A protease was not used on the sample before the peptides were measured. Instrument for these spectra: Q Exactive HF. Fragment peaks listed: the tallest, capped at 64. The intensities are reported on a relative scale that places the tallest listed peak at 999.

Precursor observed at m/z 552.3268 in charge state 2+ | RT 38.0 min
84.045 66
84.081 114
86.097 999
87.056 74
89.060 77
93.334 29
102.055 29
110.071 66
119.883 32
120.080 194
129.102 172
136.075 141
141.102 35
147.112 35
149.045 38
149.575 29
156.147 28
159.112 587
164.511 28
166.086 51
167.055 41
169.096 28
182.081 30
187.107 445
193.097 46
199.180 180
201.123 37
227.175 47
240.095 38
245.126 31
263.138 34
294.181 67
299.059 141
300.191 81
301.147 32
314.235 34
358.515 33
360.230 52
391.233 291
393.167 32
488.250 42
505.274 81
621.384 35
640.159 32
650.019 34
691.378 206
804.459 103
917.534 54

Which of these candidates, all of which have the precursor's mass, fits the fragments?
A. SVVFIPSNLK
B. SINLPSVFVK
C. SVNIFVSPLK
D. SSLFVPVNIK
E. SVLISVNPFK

SVLISVNPFK, option E. Number of matched b and y ions: 3 for A, 2 for B, 4 for C, 1 for D and 9 for E.

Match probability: 99%
Interpreted peaks:
- imm K-NH3, 84.081
- imm L/I, 86.097
- imm N, 87.056
- imm F, 120.080
- y1-H2O, 129.102
- y1, 147.112
- a2, 159.112
- b2-H2O, 169.096
- b2, 187.107
- int. LI-CO, 199.180
- int. IS, 201.123
- int. LI, 227.175
- int. PF, 245.126
- y2, 294.181
- b3, 300.191
- int. SVN, 301.147
- y3, 391.233
- y4-NH3, 488.250
- y4, 505.274
- y6, 691.378
- y7, 804.459
- y8, 917.534